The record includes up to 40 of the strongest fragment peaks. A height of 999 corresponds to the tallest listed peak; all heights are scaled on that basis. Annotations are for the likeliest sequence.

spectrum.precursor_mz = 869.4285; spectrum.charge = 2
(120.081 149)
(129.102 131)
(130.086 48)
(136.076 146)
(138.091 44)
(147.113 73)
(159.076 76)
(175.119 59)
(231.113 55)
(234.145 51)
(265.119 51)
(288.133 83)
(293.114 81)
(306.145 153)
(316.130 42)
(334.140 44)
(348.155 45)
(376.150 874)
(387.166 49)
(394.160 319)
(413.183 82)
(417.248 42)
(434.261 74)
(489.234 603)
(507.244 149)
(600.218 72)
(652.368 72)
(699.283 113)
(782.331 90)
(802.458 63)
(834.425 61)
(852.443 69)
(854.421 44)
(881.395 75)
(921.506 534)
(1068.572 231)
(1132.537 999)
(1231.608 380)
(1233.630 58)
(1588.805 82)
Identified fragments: 147.113 y1; 234.145 y2; 434.261 y4; 1132.537 y10; 1231.608 y11; 293.114 b2; 394.160 b3; 507.244 b4; 129.102 y1-18; 130.086 y1-17; 376.150 b3-18; 489.234 b4-18; 265.119 a2; 600.218 internal PEDEE; 699.283 internal PEDEEV; 136.076 Y immonium
Best match: (fo)-TYTIVPEDEEVTVSK
Conf.: 75%
Not ruled out: TYT(fo)IVPEDEEVTVSK (prob. 5%); T(fo)YTIVPEDEEVTVSK (prob. 5%)

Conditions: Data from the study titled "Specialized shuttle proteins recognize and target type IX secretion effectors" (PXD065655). Taxon: Flavobacterium johnsoniae. Sample conditions: strain: CJ1827 (streptomycin-resistant derivative of ATCC 17061); material: cell lysate; medium: Casitone Yeast Extract (CYE); extract: anti-GFP co-immunoprecipitation after DSSO cross-linking. Enzyme: trypsin. Measurements were performed with Q Exactive Plus as the instrument. Multiply charged fragments may be listed at their singly charged m/z, since the data were charge-deconvoluted.